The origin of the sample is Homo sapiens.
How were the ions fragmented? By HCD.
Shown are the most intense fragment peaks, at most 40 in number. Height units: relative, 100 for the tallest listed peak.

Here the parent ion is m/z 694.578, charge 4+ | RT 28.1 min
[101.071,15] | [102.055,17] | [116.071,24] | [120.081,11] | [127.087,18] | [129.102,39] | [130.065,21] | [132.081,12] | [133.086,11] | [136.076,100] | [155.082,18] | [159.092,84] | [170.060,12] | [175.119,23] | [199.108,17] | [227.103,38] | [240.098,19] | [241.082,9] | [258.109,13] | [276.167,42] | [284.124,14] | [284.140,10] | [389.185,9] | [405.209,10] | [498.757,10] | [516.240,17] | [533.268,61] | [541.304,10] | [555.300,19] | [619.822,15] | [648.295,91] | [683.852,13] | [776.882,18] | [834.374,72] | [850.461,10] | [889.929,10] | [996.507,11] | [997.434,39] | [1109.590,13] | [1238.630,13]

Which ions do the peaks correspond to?
immonium Y 136.076
y5+ 648.295
immonium W 159.092
y6+ 834.374
y4+ 533.268
y2+ 276.167
y7+ 997.434
int(EP) 227.103
y1+ 175.119
b9++ 555.300
int(EQ-H2O) 240.098
b13++ 776.882
int(GP-CO) 127.087
int(GP) 155.082
int(EP-CO) 199.108
y4-NH3+ 516.240
immonium E 102.055
b10++ 619.822
immonium Q 101.071
int(EGP) 284.124
b9+ 1109.590
b10+ 1238.630
b11++ 683.852
int(EQ) 258.109
b8+ 996.507
int(PW) 284.140
y3+ 405.209
b8++ 498.757
b15++ 889.929
b3+ 389.185

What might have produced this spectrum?
KMEPRAPWIEQEGPEYWDQETR - near certain, 99%

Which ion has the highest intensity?
m/z: 136.076 | Ion: immonium Y | Description: the immonium ion of tyrosine

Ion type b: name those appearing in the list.
b3, b8, b9, b10, b11, b13 and b15.

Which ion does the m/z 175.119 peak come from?
Identity of m/z 175.119: y1+ - the last residue (R), charge 1+.

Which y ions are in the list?
y1, y2, y3, y4, y5, y6 and y7.